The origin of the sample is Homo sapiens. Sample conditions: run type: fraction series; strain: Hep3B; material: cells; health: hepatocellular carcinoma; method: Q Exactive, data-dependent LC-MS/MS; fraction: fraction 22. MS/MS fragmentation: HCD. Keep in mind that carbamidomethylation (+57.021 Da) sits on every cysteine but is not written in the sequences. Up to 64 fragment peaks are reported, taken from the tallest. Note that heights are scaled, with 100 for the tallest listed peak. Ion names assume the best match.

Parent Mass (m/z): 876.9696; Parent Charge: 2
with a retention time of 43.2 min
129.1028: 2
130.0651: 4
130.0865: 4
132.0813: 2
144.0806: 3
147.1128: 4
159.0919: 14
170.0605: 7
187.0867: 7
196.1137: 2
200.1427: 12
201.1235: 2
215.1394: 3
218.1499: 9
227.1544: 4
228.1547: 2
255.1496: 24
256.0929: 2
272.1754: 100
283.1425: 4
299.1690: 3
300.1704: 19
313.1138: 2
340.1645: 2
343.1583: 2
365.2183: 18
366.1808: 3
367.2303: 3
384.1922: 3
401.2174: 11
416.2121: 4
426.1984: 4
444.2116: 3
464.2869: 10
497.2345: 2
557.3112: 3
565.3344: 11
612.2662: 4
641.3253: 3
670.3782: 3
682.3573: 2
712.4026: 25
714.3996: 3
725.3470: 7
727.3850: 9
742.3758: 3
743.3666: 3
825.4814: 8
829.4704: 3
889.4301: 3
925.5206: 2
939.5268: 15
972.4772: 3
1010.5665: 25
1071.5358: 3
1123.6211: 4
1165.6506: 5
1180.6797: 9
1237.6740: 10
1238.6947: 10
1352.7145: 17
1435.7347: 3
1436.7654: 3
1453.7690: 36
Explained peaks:
272.1754 → a2
1453.7690 → y14
1010.5665 → y9
712.4026 → y6
300.1704 → b2
365.2183 → y3
1352.7145 → y13
939.5268 → y8
159.0919 → immonium W
565.3344 → y5
401.2174 → b3
464.2869 → y4
1180.6797 → y11
218.1499 → y2
727.3850 → y14++
825.4814 → y7
130.0865 → y1-NH3
147.1128 → y1
743.3666 → b7
299.1690 → int LAN
215.1394 → int IT
129.1028 → y1-H2O
343.1583 → int N(+0.98)GGL
201.1235 → y2-NH3
Proposed peptides:
#1 WITN(+0.98)GGLANIFTVFAK (0.99)
Molecular formula: C84H125N19O22
Mass error: -0.0 ppm
Explained intensity: 68%
Cleavages seen: 12 of 15
From protein: Complex I assembly factor ACAD9, mitochondrial (ACAD9, Q9H845)
Position in protein: 213-228
Species: Homo sapiens